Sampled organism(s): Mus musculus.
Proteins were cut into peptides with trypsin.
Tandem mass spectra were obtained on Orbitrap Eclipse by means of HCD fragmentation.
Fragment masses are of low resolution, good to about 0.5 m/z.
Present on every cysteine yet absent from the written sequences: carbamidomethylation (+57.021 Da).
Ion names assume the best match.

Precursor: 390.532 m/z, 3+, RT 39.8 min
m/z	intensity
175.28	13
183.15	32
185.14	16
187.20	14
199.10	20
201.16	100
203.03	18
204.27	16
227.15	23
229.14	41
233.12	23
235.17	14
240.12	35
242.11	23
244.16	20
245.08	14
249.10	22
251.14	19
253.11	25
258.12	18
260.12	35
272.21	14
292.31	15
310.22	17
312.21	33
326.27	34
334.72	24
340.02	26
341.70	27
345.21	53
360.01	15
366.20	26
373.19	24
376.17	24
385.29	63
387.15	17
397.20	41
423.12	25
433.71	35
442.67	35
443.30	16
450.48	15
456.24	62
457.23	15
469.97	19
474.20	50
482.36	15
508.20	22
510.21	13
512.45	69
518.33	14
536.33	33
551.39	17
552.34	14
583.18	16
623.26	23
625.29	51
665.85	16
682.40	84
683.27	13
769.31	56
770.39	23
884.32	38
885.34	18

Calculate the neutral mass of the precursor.
1168.574 Da, the result of (m/z minus 1.00728) times 3.

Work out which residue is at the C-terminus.
K, lysine.

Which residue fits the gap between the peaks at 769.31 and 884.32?
Between the peaks lies a gap of 115.01, matching aspartate (D), for which the residue mass is 115.03.

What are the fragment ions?
mz,ion
260.12,y2 +LK
397.20,y3 +H
199.10,y3++
625.29,y5 +LD
682.40,y6 +G
341.70,y6++
769.31,y7 +S
385.29,y7++
884.32,y8 +D
442.67,y8++
387.15,b8++
512.45,b10++ +HL
242.11,y2-H2O
258.12,a3
683.27,y6 13C
770.39,y7 13C
885.34,y8 13C

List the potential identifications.
1. GDLDSGLDHLK: 0.99

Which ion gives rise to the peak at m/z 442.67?
The identity of the m/z 442.67 peak is y8++: the last 8 residues (DSGLDHLK), charge 2+.

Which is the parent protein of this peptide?
X-ray repair cross-complementing protein 5 (Xrcc5, P27641), residues 179 to 189.

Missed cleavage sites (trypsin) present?
No site was missed.